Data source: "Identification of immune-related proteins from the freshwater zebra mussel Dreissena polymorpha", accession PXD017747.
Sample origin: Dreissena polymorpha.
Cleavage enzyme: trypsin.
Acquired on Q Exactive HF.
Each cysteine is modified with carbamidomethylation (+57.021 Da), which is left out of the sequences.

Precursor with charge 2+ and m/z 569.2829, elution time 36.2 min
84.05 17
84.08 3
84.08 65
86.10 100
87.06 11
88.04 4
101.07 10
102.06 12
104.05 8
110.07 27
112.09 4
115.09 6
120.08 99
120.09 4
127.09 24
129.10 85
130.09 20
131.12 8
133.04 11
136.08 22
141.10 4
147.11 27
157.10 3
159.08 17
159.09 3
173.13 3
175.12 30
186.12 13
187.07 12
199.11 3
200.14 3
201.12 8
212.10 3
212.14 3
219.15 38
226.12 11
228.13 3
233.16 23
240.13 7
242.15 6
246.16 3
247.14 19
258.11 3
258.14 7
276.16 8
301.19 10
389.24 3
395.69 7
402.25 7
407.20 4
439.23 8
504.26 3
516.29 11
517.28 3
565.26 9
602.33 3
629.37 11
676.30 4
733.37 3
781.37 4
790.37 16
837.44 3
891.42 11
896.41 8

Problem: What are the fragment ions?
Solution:
* 84.05 = imm. E-H2O
* 84.08 = imm. K-NH3
* 101.07 = imm. Q
* 102.06 = imm. E
* 104.05 = imm. M
* 120.08 = imm. F
* 129.10 = y1-H2O
* 130.09 = y1-NH3
* 147.11 = y1
* 219.15 = a2
* 247.14 = b2
* 258.14 = y2-H2O
* 276.16 = y2
* 395.69 = y7++
* 407.20 = y3
* 565.26 = y5
* 676.30 = y6-NH3
* 790.37 = y7
* 891.42 = y8

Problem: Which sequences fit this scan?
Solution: FVTPQGTMEK [confident, 99%]